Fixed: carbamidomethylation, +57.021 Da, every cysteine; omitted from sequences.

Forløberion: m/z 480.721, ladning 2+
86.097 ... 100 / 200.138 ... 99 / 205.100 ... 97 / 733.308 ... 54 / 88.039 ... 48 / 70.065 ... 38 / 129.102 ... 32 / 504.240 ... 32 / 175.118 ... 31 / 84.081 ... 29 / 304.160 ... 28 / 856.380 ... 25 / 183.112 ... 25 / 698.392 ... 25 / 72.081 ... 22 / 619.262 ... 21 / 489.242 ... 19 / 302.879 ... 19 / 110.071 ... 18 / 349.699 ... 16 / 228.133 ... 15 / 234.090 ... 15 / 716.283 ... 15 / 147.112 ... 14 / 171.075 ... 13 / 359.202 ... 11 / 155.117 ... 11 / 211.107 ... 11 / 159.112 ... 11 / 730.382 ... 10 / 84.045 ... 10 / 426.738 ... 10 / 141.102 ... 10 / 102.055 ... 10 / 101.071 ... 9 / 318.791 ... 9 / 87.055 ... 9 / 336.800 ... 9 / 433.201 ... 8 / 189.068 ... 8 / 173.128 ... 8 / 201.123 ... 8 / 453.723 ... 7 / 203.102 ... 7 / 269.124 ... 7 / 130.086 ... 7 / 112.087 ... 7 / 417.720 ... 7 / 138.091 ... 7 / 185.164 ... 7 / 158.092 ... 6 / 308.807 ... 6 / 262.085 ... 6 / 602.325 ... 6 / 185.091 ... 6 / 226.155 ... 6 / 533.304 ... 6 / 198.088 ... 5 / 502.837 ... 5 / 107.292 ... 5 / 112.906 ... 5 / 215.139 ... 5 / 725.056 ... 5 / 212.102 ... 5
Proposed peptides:
1. NLNDAEER 99%
Mods: none; Chemical formula: C37H61N13O17; Intensity explained: 44%; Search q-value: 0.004; From protein: Myosin-6 (Myh6, Q02566); Taxon: Mus musculus; Observed mass: 959.427 Da; Specificity: one end was not made by the enzyme
Fragment annotation: 175.12 y1; 304.16 y2; 433.20 y3; 504.24 y4; 619.26 y5; 733.31 y6; 228.13 b2; 158.09 y1-NH3; 716.28 y6-NH3; 211.11 b2-NH3; 87.06 a1; 200.14 a2; 84.05 imm. E-H2O; 86.10 imm. L/I; 88.04 imm. D; 102.06 imm. E; 112.09 imm. R-NH3

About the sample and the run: Sample origin: Mus musculus. Proteolytic enzyme: trypsin. Instrument: Q Exactive, HCD.